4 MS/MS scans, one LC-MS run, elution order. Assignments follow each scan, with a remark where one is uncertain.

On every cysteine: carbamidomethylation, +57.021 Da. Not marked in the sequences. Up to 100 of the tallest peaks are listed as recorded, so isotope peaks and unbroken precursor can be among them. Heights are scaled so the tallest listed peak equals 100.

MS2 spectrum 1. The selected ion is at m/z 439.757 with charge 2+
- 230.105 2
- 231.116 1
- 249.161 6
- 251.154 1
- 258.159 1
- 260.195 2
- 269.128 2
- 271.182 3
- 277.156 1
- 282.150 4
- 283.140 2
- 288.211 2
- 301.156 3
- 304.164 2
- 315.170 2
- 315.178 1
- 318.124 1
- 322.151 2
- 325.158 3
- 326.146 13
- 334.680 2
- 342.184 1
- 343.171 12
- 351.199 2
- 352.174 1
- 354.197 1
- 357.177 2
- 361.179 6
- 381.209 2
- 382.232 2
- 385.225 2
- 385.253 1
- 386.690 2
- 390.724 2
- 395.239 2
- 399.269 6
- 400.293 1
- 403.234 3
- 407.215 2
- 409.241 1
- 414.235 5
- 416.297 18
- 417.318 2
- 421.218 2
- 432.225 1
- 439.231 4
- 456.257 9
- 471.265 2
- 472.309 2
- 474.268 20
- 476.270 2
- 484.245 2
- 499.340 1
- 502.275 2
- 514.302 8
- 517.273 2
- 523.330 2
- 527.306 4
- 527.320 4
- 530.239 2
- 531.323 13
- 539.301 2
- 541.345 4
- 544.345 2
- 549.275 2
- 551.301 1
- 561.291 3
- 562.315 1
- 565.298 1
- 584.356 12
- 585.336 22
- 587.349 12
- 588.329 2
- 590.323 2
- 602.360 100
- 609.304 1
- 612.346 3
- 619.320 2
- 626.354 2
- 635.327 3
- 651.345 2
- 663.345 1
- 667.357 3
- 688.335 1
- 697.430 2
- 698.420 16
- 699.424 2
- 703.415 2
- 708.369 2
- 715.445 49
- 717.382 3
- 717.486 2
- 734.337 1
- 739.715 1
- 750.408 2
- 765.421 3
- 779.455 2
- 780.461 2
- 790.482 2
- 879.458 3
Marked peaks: a2 249.161, y2 260.195, b2 277.156, b5-H2O++ 301.156, internal ADR 343.171, y3-NH3 399.269, y3 416.297, internal LADR 456.257, y4-NH3 514.302, y4 531.323, y5-NH3 585.336, y5 602.360, b5 619.320, y6-H2O 697.430, y6-NH3 698.420, y6-NH3 13C 699.424, y6 715.445
Top hit: YLADRLK (probable)
Formula: C40H67N11O11; Calculated monoisotopic mass: 877.5022 Da; Intensity explained: 56%; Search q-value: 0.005; Precursor neutral mass: 877.499 Da; Stretches of unproven order: L6-K7

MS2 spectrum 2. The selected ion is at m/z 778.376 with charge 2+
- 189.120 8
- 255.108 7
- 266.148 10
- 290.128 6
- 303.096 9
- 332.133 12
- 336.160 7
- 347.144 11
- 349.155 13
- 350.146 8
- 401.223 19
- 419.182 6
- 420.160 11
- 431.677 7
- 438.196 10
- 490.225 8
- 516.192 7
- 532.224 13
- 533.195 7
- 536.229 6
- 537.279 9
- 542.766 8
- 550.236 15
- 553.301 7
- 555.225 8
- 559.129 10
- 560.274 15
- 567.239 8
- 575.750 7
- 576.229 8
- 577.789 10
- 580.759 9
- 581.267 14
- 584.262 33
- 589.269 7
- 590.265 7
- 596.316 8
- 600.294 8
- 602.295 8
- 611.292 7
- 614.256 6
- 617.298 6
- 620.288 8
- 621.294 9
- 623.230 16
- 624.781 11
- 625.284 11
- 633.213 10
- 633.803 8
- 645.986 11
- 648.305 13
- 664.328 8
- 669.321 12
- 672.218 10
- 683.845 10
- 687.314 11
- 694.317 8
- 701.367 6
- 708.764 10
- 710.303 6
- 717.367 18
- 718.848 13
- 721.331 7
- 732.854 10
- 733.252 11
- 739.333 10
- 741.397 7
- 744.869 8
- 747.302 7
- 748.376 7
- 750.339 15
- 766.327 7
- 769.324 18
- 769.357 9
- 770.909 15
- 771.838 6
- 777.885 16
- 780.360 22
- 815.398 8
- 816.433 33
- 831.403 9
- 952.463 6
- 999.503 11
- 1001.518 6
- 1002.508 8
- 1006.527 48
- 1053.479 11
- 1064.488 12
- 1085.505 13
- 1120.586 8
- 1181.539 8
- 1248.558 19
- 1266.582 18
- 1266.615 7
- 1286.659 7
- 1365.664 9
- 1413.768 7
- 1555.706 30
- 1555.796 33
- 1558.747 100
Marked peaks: -
Top hit: no peptide assigned
Precursor neutral mass: 1554.737 Da

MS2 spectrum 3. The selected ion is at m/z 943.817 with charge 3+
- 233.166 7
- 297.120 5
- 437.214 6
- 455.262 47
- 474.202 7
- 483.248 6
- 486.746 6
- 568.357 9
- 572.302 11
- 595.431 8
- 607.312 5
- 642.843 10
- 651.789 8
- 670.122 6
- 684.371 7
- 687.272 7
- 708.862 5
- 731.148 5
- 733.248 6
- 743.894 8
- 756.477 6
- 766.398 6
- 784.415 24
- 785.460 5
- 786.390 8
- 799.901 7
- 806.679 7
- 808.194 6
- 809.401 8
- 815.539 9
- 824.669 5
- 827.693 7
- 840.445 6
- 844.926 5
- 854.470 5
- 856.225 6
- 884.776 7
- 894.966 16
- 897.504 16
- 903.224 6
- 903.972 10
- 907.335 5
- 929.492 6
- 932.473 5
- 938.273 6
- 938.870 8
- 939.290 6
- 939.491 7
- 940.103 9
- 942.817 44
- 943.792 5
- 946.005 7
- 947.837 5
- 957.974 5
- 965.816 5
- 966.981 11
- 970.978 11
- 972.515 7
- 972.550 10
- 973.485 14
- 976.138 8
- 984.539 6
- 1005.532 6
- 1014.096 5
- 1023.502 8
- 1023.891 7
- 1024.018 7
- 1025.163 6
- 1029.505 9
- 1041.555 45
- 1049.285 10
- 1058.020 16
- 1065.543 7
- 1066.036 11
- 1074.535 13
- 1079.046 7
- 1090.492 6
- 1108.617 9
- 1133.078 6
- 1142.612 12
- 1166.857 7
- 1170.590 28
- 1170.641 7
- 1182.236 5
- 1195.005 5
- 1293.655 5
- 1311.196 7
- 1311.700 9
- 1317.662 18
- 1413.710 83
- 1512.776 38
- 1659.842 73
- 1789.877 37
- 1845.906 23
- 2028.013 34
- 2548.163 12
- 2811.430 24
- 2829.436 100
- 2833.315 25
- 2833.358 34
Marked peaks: -
Top hit: unknown
Precursor neutral mass: 2828.429 Da

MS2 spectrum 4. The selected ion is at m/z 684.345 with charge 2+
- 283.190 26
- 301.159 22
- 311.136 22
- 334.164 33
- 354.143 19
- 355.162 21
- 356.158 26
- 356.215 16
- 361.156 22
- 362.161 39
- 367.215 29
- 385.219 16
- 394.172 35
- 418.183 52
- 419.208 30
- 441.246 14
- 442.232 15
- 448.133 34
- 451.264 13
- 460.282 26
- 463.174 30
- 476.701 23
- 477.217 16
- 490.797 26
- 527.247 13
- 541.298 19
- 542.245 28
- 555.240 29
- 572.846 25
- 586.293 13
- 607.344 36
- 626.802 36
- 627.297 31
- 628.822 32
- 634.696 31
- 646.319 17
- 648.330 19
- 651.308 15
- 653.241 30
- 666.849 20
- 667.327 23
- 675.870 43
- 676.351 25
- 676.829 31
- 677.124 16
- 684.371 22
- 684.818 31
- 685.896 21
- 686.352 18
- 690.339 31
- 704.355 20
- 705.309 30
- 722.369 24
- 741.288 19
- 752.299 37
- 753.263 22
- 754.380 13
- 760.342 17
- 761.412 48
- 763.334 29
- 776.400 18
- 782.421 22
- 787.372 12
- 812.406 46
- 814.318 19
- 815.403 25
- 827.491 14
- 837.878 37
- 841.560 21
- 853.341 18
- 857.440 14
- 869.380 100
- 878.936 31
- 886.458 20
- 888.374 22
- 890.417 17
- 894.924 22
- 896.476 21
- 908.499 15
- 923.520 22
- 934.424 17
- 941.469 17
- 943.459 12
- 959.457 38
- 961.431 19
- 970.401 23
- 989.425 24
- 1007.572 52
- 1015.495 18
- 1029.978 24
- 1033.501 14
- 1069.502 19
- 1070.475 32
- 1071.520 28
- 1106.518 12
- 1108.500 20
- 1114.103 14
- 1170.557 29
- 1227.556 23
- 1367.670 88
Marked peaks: -
Top hit: no peptide assigned
Precursor neutral mass: 1366.675 Da

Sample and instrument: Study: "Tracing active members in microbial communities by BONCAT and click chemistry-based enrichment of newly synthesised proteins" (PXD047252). Species listed for the study: Saccharomyces cerevisiae and Escherichia coli str. K-12 substr. W3110. The study develops a workflow to enrich newly synthesised proteins labelled by BONCAT (azidohomoalanine) using click chemistry and streptavidin affinity capture for metaproteomics. It was tested on a mixture of AHA-labelled E. coli shifted from glucose to lactose and unlabelled yeast. It was then applied to a laboratory biogas reactor community shifted from glucose to ethanol. The peptides come from proteins digested with trypsin. Spectra from Bruker Daltonics timsTOF series.